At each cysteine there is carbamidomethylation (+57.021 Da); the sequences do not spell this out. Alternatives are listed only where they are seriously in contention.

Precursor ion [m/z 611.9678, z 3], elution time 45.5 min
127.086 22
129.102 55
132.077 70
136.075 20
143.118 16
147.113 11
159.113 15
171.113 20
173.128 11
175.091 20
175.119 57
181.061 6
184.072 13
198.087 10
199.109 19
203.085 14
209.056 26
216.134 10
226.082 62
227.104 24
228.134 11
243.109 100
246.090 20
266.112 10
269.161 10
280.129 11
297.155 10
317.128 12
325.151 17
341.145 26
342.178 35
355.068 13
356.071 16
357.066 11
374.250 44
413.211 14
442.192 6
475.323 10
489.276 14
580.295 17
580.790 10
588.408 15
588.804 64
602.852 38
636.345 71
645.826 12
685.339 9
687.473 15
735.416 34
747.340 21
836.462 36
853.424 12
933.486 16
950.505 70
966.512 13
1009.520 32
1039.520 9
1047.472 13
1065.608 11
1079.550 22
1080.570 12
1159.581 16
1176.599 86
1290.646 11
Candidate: NQVAMNPT(fo)NTVFDAKR
Match confidence: 0.90
Modifications: formylation on T8
Formula: C77H124N24O26S
Monoisotopic mass: 1832.8839 Da
Mass error: -1.3 ppm
Explained intensity: 63%
Bond coverage: 13 of 15
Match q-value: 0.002
Protein match: Heat shock protein 70 (DPMN_076441, A0A9D3YM93)
Position in protein: 57-72
Taxon: Dreissena polymorpha
Neutral mass: 1832.882 Da
Annotated peaks:
y1: 175.119
y3: 374.250
y4: 489.276
y5: 636.345
y6: 735.416
y7: 836.462
y8: 950.505
y9: 1079.550
y10: 1176.599
y10^2: 588.804
y11: 1290.646
y11^2: 645.826
b2: 243.109
b3: 342.178
b4: 413.211
y8-NH3: 933.486
y10-NH3: 1159.581
y10-NH3^2: 580.295
b2-NH3: 226.082
b3-NH3: 325.151
internal VA-CO: 143.118
internal VA: 171.113
internal AM-CO: 175.091
internal PT(fo)-CO: 199.109
internal AM: 203.085
internal PT(fo): 227.104
internal QV: 228.134
internal MN: 246.090
internal AMN: 317.128
internal NPT(fo): 341.145
internal PT(fo)NT: 442.192

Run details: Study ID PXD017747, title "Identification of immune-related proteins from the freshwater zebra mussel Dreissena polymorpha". The sample derives from Dreissena polymorpha. Peptides were generated by digestion with trypsin. For these measurements the instrument was Q Exactive HF.